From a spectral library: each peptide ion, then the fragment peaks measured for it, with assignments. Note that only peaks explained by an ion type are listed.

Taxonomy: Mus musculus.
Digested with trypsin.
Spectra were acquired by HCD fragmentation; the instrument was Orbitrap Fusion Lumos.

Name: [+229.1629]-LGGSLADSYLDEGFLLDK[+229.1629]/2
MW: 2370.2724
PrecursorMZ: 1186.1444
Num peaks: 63
120.081 4 immonium F
136.076 5 immonium Y
230.170 100 cleaved tag
302.098 2 int. DEG
315.259 17 a1+
318.181 2 int. GFL
343.254 22 b1+
359.249 3 y1-NH3+
376.276 84 y1+
400.276 11 b2+
429.303 3 a3+
457.297 12 b3+
474.275 2 y2-NH3+
491.303 22 y2+
516.335 16 a4+
526.319 3 b4-H2O+
544.330 34 b4+
604.387 20 y3+
629.418 17 a5+
639.403 3 b5-H2O+
657.413 25 b5+
700.456 4 a6+
717.471 16 y4+
728.450 19 b6+
843.477 67 b7+
864.538 6 y5+
902.513 4 a8+
912.498 6 b8-H2O+
921.561 17 y6+
930.509 22 b8+
1032.592 5 y7-H2O+
1050.603 17 y7+
1065.577 12 a9+
1075.562 6 b9-H2O+
1093.573 17 b9+
1165.629 10 y8+
1177.638 6 precursor-NH3++
1178.661 2 a10+
1179.668 2 a10+ isotope
1206.655 7 b10+
1207.660 8 b10+ isotope
1278.715 6 y9+
1279.716 7 y9+ isotope
1303.667 2 b11-H2O+
1304.677 2 b11-H2O+ isotope
1321.683 23 b11+
1322.686 27 b11+ isotope
1422.731 2 a12+
1441.773 3 y10+
1442.779 6 y10+ isotope
1450.726 7 b12+
1451.728 10 b12+ isotope
1507.748 5 b13+
1508.749 9 b13+ isotope
1528.808 8 y11+
1529.811 13 y11+ isotope
1626.820 5 y12-NH3+
1627.820 9 y12-NH3+ isotope
1643.831 3 y12+
1654.818 5 b14+
1714.870 2 y13+
1767.907 2 b15+
1996.021 2 b17+
P(correct): 99%

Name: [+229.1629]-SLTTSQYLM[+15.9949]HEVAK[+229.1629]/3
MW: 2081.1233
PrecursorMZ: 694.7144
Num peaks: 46
136.076 51 immonium Y
198.087 3 int. SQ-H2O
216.098 4 int. SQ
230.170 44 cleaved tag
239.114 7 int. HE-CO
249.098 4 int. HE-H2O
267.109 16 int. HE
285.102 4 int. M[+15.9949]H
289.208 3 a1+
317.146 2 int. TSQ
317.202 8 b1+
348.167 4 int. HEV-H2O
366.177 3 int. HEV
376.276 58 y1+
406.745 18 y5++
414.145 4 int. M[+15.9949]HE
430.287 15 b2+
447.313 74 y2+
513.325 5 b3-H2O+
531.335 20 b3+
546.382 83 y3+
604.387 3 a4+
614.371 9 b4-H2O+
632.382 29 b4+
657.414 12 y4-H2O+
675.424 77 y4+
691.420 4 a5+
701.404 15 b5-H2O+
719.414 27 b5+
812.483 44 y5+
819.478 15 a6+
829.461 19 b6-H2O+
847.472 100 b6+
895.519 28 y6-CH4SO+
959.515 3 y6+
960.519 3 y6+ isotope
982.541 17 a7+
983.543 18 a7+ isotope
1008.604 7 y7-CH4SO+
1010.535 61 b7+
1011.539 63 b7+ isotope
1095.623 5 a8+
1123.620 25 b8+
1206.656 18 b9-CH4SO+
1270.654 6 b9+
1271.658 9 b9+ isotope
P(correct): 99%

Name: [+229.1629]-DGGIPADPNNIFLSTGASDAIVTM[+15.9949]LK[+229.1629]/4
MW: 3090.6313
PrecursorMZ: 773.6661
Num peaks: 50
120.081 6 immonium F
184.108 2 int. PN-CO
200.139 2 int. NI-CO
201.123 2 int. LS
212.103 9 int. PN
228.134 1 int. NI
230.170 8 cleaved tag
233.165 5 int. IF-CO
249.090 2 int. TM[+15.9949]
261.160 3 int. IF
274.104 4 int. ASD
284.124 10 int. PAD
317.146 2 int. STGA
326.146 16 int. PNN
327.130 3 int. DPN
331.125 2 int. GASD
345.197 3 b1+
369.226 2 y4++
376.276 32 y1+
439.230 7 int. PNNI
441.173 3 int. DPNN
459.240 16 b3+
489.360 29 y2+
495.220 3 int. PADPN
544.330 24 a4+
572.325 76 b4+
572.397 13 y3-CH4SO+
609.263 7 int. PADPNN
636.396 11 y3+
669.377 3 b5+
673.445 29 y4-CH4SO+
712.420 3 a6+
737.443 27 y4+
740.415 17 b6+
818.501 2 y5-H2O+
836.512 22 y5+
855.441 100 b7+
885.597 7 y6-CH4SO+
949.596 6 y6+
956.634 4 y7-CH4SO+
1020.633 3 y7+
1066.538 5 b9+
1071.662 3 y8-CH4SO+
1135.662 2 y8+
1158.693 4 y9-CH4SO+
1163.552 2 b10-NH3+
1180.579 10 b10+
1222.691 3 y9+
1293.666 3 b11+
1440.733 2 b12+
P(correct): 99%

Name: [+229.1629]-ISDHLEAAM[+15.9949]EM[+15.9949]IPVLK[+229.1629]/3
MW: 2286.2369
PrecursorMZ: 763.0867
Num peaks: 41
169.134 9 int. PV-CO
185.165 4 int. VL-CO
197.128 6 int. PV
213.160 3 int. VL
230.170 49 cleaved tag
259.075 3 int. M[+15.9949]E-H2O
277.085 8 int. M[+15.9949]E
290.117 2 int. AAM[+15.9949]
315.260 2 a1+
341.690 19 b4++
343.242 2 y4++
376.276 58 y1+
398.232 8 b5++
424.121 5 int. M[+15.9949]EM[+15.9949]
430.286 3 b2+
462.753 27 b6++
489.360 40 y2+
498.272 35 b7++
524.784 2 b8-H2O++
533.791 22 b8++
545.313 31 b3+
588.428 11 y3+
607.308 10 b9++
607.809 15 b9++ isotope
654.378 4 a4+
664.360 2 b4-H2O+
671.829 14 b10++
672.331 16 b10++ isotope
682.372 29 b4+
685.481 100 y4+
767.460 2 a5+
795.456 12 b5+
798.565 6 y5+
881.601 2 y6-CH4SO+
896.505 4 a6+
924.497 19 b6+
995.534 13 b7+
996.537 13 b7+ isotope
1010.642 3 y7-CH4SO+
1066.571 13 b8+
1149.611 2 b9-CH4SO+
P(correct): 99%

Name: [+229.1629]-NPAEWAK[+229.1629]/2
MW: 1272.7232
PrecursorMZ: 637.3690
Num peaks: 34
141.102 6 int. PA-CO
159.092 3 immonium W
169.097 9 int. PA
230.170 76 cleaved tag
298.140 11 int. PAE
316.218 28 a1+
344.213 73 b1+
359.251 1 y1-NH3+
376.276 38 y1+
387.167 1 int. AEW
441.266 7 b2+
447.313 30 y2+
465.766 2 y6++
484.219 4 int. PAEW
484.308 6 a3+
495.277 3 b3-NH3+
512.304 13 b3+
555.257 5 int. PAEWA
613.351 10 a4+
615.381 1 y3-H2O+
624.320 1 b4-NH3+
628.363 4 precursor-H2O++
628.857 15 precursor-NH3++
633.393 45 y3+
641.346 40 b4+
744.425 6 y4-H2O+
762.435 26 y4+
799.431 7 a5+
827.425 17 b5+
833.472 15 y5+
870.467 2 a6+
898.462 14 b6+
912.513 4 y6-H2O+
930.525 100 y6+
P(correct): 99%